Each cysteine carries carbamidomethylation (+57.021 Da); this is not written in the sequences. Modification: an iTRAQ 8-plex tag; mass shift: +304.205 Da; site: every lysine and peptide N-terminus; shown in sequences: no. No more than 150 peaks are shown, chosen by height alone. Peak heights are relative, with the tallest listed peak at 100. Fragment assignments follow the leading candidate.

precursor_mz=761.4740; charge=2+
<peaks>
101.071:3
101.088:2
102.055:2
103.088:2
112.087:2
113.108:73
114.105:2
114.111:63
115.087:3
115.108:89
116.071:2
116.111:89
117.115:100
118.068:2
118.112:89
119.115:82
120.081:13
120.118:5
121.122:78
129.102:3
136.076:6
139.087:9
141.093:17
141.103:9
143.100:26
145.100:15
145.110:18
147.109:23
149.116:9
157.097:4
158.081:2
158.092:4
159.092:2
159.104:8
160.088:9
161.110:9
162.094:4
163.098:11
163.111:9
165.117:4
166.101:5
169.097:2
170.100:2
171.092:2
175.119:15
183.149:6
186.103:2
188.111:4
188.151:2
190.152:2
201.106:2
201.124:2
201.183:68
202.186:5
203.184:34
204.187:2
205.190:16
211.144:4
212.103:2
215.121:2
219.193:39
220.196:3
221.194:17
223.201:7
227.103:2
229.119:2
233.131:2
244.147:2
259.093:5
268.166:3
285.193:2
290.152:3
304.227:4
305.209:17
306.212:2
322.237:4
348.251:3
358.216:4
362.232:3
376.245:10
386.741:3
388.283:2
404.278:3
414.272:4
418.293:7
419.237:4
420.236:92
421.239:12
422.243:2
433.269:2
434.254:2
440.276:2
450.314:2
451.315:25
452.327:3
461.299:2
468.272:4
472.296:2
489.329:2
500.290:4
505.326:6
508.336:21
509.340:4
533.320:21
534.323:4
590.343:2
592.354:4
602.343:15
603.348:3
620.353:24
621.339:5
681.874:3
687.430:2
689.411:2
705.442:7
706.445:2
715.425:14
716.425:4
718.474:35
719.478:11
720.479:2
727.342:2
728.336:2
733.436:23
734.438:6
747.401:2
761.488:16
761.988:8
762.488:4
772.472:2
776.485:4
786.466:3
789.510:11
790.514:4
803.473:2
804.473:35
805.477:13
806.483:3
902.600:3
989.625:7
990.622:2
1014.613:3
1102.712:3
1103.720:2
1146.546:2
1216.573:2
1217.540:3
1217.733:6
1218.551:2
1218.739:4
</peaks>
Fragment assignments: 113.11 [reporter ion], 114.11 [reporter ion], 114.11 [reporter ion], 115.11 [reporter ion], 116.11 [reporter ion], 117.12 [reporter ion], 118.11 [reporter ion], 119.12 [reporter ion], 120.12 [reporter ion], 121.12 [reporter ion], 268.17 [internal PIG], 305.21 [cleaved tag], 306.21 [cleaved tag 13C], 386.74 [y5-NH3++], 420.24 [b1], 421.24 [b1 13C], 422.24 [b1 13C2], 451.32 [y1], 505.33 [a2], 508.34 [y2], 509.34 [y2 13C], 533.32 [b2], 534.32 [b2 13C], 592.35 [a3], 602.34 [b3-H2O], 603.35 [b3-H2O 13C], 620.35 [b3], 705.44 [a4], 706.45 [a4 13C], 715.43 [b4-H2O], 716.43 [b4-H2O 13C], 718.47 [y4], 719.48 [y4 13C], 720.48 [y4 13C2], 733.44 [b4], 734.44 [b4 13C], 786.47 [b5-H2O], 789.51 [y5], 790.51 [y5 13C], 804.47 [b5], 805.48 [b5 13C], 806.48 [b5 13C2], 902.60 [y6], 989.63 [y7], 990.62 [y7 13C], 1014.61 [b7], 1102.71 [y8], 1103.72 [y8 13C]
Best hit: DISLAPIGK [99%]
Mods: only the fixed ones; Chemical formula: C55[13C]14H120N16[15N]2O19; Precursor error: -3.5 ppm; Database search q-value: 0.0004; Protein match: Adenosylhomocysteinase (ahcY, B0JWW0); Position in protein: 14-22; Species: Microcystis aeruginosa

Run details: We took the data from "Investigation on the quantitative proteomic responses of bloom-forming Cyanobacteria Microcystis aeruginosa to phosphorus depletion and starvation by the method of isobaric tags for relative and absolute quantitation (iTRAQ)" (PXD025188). The sample analysed here came from Microcystis aeruginosa. The sample: strain: FACHB-905; material: cells; medium: BG-11 with varied phosphorus; time: 7 days; mixed conditions: phosphorus 5.4 mg/L (2 replicates), 0.054 mg/L (3 replicates), 0 mg/L (3 replicates); fraction: SCX fraction 5. Protease: trypsin. Note that the data were acquired on Q Exactive HF with HCD fragmentation.